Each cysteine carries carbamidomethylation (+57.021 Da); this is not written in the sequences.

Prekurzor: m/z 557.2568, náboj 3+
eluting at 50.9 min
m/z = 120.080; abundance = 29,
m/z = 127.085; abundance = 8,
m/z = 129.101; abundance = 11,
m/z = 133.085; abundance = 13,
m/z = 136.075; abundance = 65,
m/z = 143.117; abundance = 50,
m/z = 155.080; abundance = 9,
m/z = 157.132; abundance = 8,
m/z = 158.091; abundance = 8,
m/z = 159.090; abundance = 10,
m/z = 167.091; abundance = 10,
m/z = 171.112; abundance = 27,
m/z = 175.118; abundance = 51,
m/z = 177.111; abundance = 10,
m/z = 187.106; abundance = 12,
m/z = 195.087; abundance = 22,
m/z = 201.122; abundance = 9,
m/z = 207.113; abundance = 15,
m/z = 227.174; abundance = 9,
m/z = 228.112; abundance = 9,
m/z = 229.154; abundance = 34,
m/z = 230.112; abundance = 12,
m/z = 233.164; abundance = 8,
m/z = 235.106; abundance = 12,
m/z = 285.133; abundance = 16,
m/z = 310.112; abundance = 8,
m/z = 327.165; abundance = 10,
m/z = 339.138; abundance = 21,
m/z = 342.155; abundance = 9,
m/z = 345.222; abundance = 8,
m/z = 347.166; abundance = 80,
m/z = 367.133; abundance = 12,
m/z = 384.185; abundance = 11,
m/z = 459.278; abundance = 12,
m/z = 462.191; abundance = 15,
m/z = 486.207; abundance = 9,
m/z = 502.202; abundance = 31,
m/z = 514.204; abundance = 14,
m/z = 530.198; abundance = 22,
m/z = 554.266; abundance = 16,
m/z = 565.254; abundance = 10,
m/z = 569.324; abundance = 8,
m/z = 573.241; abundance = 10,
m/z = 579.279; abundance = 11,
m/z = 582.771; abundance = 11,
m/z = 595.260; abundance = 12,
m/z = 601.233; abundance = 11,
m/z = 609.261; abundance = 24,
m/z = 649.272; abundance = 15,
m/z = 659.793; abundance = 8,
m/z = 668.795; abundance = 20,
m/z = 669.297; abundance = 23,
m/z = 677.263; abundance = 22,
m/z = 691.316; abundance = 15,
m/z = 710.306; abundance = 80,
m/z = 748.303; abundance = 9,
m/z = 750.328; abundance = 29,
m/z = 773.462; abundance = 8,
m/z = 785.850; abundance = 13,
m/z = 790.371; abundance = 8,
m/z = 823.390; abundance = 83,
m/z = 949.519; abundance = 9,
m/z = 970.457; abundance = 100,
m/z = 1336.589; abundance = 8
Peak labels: [(175.118, "y1"), (347.166, "y3"), (462.191, "y4"), (609.261, "y5"), (710.306, "y6"), (823.390, "y7"), (970.457, "y8"), (554.266, "y9++"), (582.771, "y10++"), (1336.589, "y12"), (668.795, "y12++"), (750.328, "y13++"), (785.850, "y14++"), (171.112, "b2"), (158.091, "y1-NH3"), (659.793, "y12-H2O++"), (143.117, "a2"), (167.091, "int. GH-CO"), (195.087, "int. GH"), (207.113, "int. AY-CO"), (235.106, "int. AY"), (285.133, "int. HF"), (310.112, "int. DGH"), (342.155, "int. GHF"), (367.133, "int. GDGH"), (120.080, "imm F"), (136.075, "imm Y"), (669.297, "y12++ 13C")]
Best hit: VAYGDGHFITFDGDR [99%]
PTMs: none; Chemical formula: C75H104N20O24; Calculated monoisotopic mass: 1668.7532 Da; From protein: Mucin-5B (MUC5B, Q9HC84); Species: Homo sapiens; Measured neutral mass: 1668.749 Da; Residues the ladder does not order: G4-D5, G13-D14

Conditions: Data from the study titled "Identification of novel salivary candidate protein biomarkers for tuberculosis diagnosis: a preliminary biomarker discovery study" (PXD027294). Material from Homo sapiens was analysed. Salivary proteins methanol/chloroform precipitated, FASP trypsin digestion, C18 desalting; nanoLC C18 (60 min 6-40% acetonitrile gradient) on Q Exactive Orbitrap, top-10 data-dependent acquisition, positive mode. The protein sample was treated with trypsin for digestion. The mass spectrometer used was Q Exactive, with HCD as the fragmentation method.